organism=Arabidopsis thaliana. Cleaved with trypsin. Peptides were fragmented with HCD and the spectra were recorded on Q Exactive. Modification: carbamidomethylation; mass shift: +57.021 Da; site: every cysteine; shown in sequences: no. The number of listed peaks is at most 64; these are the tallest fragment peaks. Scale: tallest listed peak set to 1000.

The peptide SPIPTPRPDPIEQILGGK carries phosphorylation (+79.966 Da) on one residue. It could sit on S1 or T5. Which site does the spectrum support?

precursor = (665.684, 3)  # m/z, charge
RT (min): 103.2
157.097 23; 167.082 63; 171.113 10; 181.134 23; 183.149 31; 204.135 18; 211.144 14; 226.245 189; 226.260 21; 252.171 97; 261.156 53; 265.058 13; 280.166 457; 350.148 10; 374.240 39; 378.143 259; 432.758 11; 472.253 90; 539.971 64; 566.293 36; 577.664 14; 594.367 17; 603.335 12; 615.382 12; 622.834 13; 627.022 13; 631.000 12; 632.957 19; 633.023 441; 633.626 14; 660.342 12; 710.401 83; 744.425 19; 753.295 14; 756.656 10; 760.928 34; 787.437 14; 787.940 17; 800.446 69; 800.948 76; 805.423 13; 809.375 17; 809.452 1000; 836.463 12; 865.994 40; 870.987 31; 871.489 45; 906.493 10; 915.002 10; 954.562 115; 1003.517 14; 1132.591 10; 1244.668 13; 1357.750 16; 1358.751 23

Agreement with b3 at 378.143, y15^2+ at 809.452 and y16^2+ at 865.994 is found for S1 but not for T5. The modification lies on S1, hence S(+79.97)PIPTPRPDPIEQILGGK.

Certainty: 0.99
Annotation: 167.082 b2-H3PO4; 171.113 internal LG; 183.149 internal PI-CO; 204.135 y2; 211.144 internal PI; 261.156 y3; 265.058 b2; 280.166 b3-H3PO4; 350.148 a3; 374.240 y4; 378.143 b3; 472.253 b9-H3PO4^2+; 539.971 y15^3+; 577.664 y16^3+; 615.382 y6; 633.023 precursor-H3PO4^3+; 710.401 y13^2+; 744.425 y7; 760.928 y14^2+; 800.446 y15-H2O^2+; 800.948 y15-H2O^2+ isotope; 809.452 y15^2+; 865.994 y16^2+; 954.562 y9